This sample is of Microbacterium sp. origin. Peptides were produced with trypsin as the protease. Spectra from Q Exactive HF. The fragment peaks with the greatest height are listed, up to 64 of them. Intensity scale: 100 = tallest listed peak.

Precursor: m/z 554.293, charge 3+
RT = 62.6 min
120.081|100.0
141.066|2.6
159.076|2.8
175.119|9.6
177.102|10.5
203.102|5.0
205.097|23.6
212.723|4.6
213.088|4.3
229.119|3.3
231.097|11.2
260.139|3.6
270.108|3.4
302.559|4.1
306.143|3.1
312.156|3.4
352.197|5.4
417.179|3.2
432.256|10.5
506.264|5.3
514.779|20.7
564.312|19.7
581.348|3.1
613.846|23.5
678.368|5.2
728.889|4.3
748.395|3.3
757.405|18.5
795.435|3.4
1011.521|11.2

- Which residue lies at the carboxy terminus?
  Arginine, written R.

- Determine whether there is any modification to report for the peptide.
  No modifications to list.

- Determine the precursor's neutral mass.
  Using (m/z − 1.00728) × 3, the mass is 1659.857 Da.

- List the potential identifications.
  FGTEVVPLDRDTVGR [confident]

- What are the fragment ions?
  120.081 = imm. F | 141.066 = internal-GT-H2O | 159.076 = internal-GT | 175.119 = y1 | 177.102 = a2 | 203.102 = internal-TE-CO | 205.097 = b2 | 213.088 = internal-TE-H2O | 229.119 = internal-EV | 231.097 = internal-TE | 306.143 = b3 | 352.197 = y6 2+ | 417.179 = b4-H2O | 432.256 = y4 | 506.264 = y9-NH3 2+ | 514.779 = y9 2+ | 564.312 = y10 2+ | 613.846 = y11 2+ | 678.368 = y12 2+ | 728.889 = y13 2+ | 748.395 = y14-H2O 2+ | 757.405 = y14 2+ | 1011.521 = y9-NH3

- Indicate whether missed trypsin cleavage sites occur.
  1, namely after R10.

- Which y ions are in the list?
  y1, y4, y6, y9, y10, y11, y12, y13 and y14.

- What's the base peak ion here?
  mz=120.081; ion=imm. F; description=the immonium ion of phenylalanine